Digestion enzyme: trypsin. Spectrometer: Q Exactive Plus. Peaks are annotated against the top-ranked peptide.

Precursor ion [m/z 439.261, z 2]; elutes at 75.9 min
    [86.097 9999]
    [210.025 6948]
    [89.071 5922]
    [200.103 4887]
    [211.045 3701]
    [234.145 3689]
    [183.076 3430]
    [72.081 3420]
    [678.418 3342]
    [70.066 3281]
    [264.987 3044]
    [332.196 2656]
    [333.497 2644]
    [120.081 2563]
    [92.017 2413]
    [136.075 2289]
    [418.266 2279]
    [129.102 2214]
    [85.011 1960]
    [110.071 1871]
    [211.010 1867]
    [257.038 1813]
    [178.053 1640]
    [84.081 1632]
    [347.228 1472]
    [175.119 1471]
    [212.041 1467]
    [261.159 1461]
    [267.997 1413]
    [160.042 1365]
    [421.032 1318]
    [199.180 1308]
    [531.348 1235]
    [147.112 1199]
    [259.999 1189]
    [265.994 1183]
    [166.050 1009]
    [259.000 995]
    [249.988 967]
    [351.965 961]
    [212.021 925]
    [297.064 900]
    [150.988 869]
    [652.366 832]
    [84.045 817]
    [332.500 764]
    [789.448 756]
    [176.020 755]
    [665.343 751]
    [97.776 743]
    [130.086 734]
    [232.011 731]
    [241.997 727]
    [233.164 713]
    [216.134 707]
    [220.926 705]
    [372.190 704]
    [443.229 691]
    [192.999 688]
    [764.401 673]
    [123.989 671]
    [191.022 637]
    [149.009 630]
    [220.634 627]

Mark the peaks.
immonium Q-NH3 at 84.045; immonium K-NH3 at 84.081; immonium L/I at 86.097; immonium F at 120.081; y1-H2O at 129.102; y1-NH3 at 130.086; y1 at 147.112; b2-NH3 at 183.076; b2 at 200.103; y2-H2O at 216.134; y2 at 234.145; int. FLA at 332.196; y3 at 347.228; y4 at 418.266; b4-NH3 at 443.229; y5 at 531.348; y6 at 678.418; y7-NH3 at 789.448

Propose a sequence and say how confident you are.
AQFLAISK
Certainty: near certain, 99%

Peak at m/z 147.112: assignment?
It is y1 at m/z 147.112: the last residue (K), charge 1+.